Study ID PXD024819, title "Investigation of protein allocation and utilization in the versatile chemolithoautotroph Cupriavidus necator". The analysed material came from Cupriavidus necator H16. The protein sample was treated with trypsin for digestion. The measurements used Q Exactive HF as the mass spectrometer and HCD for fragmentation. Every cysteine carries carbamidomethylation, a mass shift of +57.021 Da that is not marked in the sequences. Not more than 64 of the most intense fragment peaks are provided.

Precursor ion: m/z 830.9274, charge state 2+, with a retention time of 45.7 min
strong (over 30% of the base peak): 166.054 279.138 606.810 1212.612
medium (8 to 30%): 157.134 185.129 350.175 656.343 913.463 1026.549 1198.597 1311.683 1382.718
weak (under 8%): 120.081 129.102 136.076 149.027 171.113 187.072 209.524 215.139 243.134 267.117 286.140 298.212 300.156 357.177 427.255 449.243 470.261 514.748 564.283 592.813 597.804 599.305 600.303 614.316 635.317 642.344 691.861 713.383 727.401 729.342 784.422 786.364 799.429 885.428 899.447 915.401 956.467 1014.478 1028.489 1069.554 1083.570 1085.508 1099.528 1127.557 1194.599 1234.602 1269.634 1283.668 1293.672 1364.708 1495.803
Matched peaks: 166.054 y1; 279.138 y2; 350.175 y3; 449.243 y4; 1234.602 y12; 185.129 b2; 298.212 b3; 427.255 b4; 599.305 b6; 727.401 b7; 784.422 b8; 913.463 b9; 1026.549 b10; 1083.570 b11; 1212.612 b12; 606.810 b12²⁺; 1311.683 b13; 656.343 b13²⁺; 1382.718 b14; 691.861 b14²⁺; 1495.803 b15; 215.139 y2-CH4SO; 1194.599 b12-H2O; 597.804 b12-H2O²⁺; 1293.672 b13-H2O; 1364.708 b14-H2O; 157.134 a2; 171.113 internal-LG; 187.072 internal-EG; 243.134 internal-LE; 286.140 internal-GEV; 300.156 internal-LEG; 357.177 internal-GELG
Match: LALEGDKGELGEVAIM[+15.9949] (confidence 99%)
Mods: oxidation on M16
Theoretical neutral mass: 1659.8389 Da
Precursor error: +0.8 ppm
Explained intensity: 78%
Protein match: Elongation factor Tu (tuf1, Q0K5Z9)
Species: Cupriavidus necator
Observed mass: 1659.840 Da
Peptide ends: one end was not made by the enzyme